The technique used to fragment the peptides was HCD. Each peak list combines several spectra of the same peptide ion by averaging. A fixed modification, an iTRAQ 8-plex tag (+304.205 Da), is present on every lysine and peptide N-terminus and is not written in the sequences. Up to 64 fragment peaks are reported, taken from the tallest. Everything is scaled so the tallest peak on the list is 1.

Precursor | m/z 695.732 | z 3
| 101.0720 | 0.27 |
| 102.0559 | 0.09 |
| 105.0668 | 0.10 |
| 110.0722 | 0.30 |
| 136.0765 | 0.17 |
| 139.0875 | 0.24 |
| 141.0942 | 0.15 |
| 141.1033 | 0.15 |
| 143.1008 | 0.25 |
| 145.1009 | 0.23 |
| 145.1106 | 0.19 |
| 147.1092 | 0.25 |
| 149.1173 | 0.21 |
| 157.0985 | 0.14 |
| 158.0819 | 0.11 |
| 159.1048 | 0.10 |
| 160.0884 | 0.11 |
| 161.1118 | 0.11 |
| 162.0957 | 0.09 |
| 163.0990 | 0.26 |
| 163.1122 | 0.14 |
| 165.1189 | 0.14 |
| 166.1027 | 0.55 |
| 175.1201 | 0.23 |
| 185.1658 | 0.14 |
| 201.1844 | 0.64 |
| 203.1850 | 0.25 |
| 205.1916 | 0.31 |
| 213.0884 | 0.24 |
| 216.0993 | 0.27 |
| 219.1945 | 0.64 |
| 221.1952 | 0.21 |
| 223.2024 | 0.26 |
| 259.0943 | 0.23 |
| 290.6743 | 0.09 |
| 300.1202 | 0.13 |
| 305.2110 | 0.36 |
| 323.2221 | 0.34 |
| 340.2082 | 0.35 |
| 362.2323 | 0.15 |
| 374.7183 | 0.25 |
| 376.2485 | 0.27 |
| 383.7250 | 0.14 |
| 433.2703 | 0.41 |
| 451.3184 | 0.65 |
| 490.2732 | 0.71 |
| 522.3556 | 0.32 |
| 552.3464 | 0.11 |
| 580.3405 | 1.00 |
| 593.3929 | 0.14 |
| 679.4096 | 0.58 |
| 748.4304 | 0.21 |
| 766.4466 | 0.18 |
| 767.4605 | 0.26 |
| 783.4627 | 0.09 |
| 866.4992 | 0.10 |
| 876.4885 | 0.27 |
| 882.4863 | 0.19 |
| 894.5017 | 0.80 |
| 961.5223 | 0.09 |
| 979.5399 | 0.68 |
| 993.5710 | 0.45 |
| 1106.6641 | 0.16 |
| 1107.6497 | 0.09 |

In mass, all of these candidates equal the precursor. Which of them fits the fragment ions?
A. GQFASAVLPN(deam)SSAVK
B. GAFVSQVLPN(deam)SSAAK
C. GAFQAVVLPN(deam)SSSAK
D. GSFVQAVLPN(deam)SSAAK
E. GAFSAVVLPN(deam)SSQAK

The answer is B. How many b and y ions match? 4 for A, 15 for B, 6 for C, 11 for D and 5 for E.

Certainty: 99%
Peaks accounted for: Imm-Q 101.07, PN(deam) internal 213.09, SQ internal 216.10, PN(deam)S internal 300.12, whole tag 305.21, b(1) 362.23, b(2) 433.27, y(1) 451.32, y(7)++ 490.27, y(2) 522.36, a(3) 552.35, b(3) 580.34, y(3) 593.39, b(4) 679.41, b(5)-H2O 748.43, b(5) 766.45, y(5) 767.46, a(6) 866.50, b(6)-H2O 876.49, y(6) 882.49, b(6) 894.50, y(7)-H2O 961.52, y(7) 979.54, b(7) 993.57, b(8) 1106.66, b(8) isotope 1107.65